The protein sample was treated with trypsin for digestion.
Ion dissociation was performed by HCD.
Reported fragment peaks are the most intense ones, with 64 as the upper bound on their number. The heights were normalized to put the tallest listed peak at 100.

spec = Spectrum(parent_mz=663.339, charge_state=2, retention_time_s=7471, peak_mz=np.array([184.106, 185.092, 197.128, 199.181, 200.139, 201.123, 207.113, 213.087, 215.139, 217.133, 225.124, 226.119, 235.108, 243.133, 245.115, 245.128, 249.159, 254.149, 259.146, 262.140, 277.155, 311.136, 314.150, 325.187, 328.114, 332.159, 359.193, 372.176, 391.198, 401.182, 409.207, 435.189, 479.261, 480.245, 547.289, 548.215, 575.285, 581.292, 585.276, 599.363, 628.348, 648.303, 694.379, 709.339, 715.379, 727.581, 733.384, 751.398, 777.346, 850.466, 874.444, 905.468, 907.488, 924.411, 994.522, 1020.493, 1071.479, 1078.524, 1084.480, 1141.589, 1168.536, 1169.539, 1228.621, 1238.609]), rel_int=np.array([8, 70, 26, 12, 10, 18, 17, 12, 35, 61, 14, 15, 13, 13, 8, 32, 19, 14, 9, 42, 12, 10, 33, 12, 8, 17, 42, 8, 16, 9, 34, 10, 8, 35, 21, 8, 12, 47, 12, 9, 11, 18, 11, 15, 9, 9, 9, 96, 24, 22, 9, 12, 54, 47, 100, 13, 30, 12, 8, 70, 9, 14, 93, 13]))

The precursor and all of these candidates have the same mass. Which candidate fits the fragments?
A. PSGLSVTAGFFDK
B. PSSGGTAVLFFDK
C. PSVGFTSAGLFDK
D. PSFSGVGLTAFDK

(D)
The number of matched b and y ions is 5 for A, 5 for B, 5 for C and 14 for D.

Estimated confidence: 0.99
Fragment ions:
mz,ion
185.09,b2
197.13,int. LT-H2O
207.11,int. SF-CO
215.14,int. LT
235.11,int. SF
245.12,y2-NH3
262.14,y2
314.15,b3-H2O
332.16,b3
391.20,y3-H2O
401.18,b4-H2O
409.21,y3
435.19,int. TAFD
480.25,y4
547.29,a6
575.29,b6
581.29,y5
694.38,y6
733.38,y7-H2O
751.40,y7
850.47,y8
907.49,y9
994.52,y10
1141.59,y11
1228.62,y12